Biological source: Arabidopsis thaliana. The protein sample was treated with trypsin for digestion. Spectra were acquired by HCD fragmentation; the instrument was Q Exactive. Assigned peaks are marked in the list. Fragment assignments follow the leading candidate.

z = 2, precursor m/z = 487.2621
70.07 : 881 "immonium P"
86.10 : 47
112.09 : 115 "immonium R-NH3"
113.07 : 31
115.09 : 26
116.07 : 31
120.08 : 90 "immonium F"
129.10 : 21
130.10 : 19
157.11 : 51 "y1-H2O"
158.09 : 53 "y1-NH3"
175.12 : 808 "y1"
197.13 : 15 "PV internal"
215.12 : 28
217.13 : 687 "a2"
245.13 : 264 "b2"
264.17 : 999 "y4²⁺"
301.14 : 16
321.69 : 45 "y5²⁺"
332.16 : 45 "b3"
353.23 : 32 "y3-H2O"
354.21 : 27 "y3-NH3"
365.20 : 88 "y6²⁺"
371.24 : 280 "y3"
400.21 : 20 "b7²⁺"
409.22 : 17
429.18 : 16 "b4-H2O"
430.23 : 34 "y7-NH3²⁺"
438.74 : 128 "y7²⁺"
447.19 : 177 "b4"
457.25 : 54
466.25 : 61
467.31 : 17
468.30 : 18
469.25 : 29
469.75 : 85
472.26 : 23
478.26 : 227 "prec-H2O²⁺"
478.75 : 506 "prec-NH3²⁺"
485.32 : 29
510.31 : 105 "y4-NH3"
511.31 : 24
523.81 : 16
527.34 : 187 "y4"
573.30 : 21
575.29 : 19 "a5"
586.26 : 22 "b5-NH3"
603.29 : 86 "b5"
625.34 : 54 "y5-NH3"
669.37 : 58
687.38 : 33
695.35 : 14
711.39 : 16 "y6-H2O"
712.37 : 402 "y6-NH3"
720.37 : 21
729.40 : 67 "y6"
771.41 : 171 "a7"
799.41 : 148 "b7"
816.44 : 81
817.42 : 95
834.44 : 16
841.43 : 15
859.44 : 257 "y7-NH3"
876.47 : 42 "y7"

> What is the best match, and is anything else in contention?
PFSDRPVR - near certain, 99%